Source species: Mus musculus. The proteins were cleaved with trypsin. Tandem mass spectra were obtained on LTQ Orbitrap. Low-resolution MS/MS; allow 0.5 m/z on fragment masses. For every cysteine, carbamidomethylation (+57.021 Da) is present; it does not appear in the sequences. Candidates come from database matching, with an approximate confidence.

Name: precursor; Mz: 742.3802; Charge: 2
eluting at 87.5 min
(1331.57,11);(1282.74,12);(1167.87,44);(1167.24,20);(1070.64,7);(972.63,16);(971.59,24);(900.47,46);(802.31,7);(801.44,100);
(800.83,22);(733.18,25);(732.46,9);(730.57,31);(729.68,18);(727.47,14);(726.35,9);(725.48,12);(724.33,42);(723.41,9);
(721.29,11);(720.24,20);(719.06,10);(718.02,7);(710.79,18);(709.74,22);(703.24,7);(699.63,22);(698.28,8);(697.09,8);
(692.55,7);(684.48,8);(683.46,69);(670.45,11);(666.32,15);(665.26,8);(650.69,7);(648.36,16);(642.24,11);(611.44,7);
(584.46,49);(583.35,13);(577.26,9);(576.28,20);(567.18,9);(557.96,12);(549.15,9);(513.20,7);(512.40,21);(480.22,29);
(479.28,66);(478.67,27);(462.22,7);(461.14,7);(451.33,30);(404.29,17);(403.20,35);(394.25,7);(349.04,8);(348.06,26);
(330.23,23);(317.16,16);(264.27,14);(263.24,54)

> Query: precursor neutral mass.
The m/z less the proton mass (1.00728), all multiplied by 2, is 1482.746 Da.

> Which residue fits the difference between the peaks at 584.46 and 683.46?
Spacing 99.00 -> valine (V), residue mass 99.07.

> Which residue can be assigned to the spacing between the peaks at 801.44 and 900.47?
The gap comes to 99.03. The residue that fits is valine (V), residue mass 99.07.

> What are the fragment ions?
512.40 is y4 | 583.35 is y5 | 730.57 is y6 | 801.44 is y7 | 900.47 is y8 | 971.59 is y9 | 1167.87 is y11 | 1282.74 is y12 | 642.24 is y12++ | 317.16 is b3 | 584.46 is b6 | 683.46 is b7 | 1331.57 is b13 | 567.18 is b6-NH3 | 665.26 is b7-H2O | 666.32 is b7-NH3 | 684.48 is b7 13C | 802.31 is y7 13C

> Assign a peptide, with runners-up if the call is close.
SNDPVAVAFADMLK(+6)
Confidence: 99%

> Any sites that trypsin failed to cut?
It has none.

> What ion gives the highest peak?
The peak at m/z 801.44 belongs to y7, i.e. the last 7 residues (AFADMLK), charge 1+.